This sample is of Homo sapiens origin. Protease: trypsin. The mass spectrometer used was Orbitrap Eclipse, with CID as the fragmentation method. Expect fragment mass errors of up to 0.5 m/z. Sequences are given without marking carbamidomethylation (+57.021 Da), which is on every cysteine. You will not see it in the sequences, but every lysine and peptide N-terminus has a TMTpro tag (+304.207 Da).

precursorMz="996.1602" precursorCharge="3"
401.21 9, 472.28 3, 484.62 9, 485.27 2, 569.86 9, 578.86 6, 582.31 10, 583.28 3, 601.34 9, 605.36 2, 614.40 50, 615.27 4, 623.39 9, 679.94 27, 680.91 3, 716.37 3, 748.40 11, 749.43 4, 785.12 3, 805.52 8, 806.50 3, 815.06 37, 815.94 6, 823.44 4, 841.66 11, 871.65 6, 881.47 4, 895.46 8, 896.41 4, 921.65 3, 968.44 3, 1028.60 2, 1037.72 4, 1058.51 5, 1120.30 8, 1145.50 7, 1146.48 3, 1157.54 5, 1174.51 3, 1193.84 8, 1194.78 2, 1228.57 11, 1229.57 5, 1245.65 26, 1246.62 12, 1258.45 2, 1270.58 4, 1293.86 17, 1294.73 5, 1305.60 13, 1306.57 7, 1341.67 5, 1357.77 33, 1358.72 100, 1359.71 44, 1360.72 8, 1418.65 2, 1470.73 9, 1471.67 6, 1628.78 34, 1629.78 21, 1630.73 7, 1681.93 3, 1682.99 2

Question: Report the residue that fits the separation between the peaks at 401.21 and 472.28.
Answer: The two peaks differ by 71.07; this matches alanine (A), residue mass 71.04.

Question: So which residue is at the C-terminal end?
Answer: R = arginine.

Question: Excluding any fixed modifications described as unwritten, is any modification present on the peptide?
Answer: Modifications to report: none.

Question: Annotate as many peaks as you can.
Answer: 401.21 y3 | 472.28 y4 | 582.31 b2 | 601.34 y5 | 623.39 b9 2+ | 679.94 b10 2+ | 748.40 y6 | 749.43 y6 isotope | 785.12 b12 2+ | 805.52 b5-H2O | 815.06 y13 2+ | 823.44 b5 | 841.66 b13 2+ | 871.65 y14 2+ | 895.46 y7 | 896.41 y7 isotope | 921.65 b14 2+ | 968.44 b6-H2O | 1037.72 b16-H2O 2+ | 1058.51 y8 | 1120.30 b17 2+ | 1157.54 b8-NH3 | 1174.51 b8 | 1228.57 b9-NH3 | 1229.57 b9-NH3 isotope | 1245.65 b9 | 1246.62 b9 isotope | 1293.86 b20 2+ | 1305.60 y10 | 1306.57 y10 isotope | 1341.67 b10-NH3 | 1358.72 b10 | 1359.71 b10 isotope | 1418.65 y11 | 1628.78 y13 | 1629.78 y13 isotope | 1681.93 b13 | 1682.99 b13 isotope

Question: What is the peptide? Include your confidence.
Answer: YNPGSYSTAIPLLCSYFFEAEPR
Match confidence: near certain

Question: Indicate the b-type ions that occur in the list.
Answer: b2, b5, b8, b9, b10, b12, b13, b14, b17 and b20.

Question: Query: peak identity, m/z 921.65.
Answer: The ion b14 2+ accounts for m/z 921.65: the first 14 residues (YNPGSYSTAIPLLC), charge 2+.

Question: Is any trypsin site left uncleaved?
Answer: It has none.

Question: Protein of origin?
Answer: Retinol-binding protein 3 (RBP3, P10745), residues 784 to 806.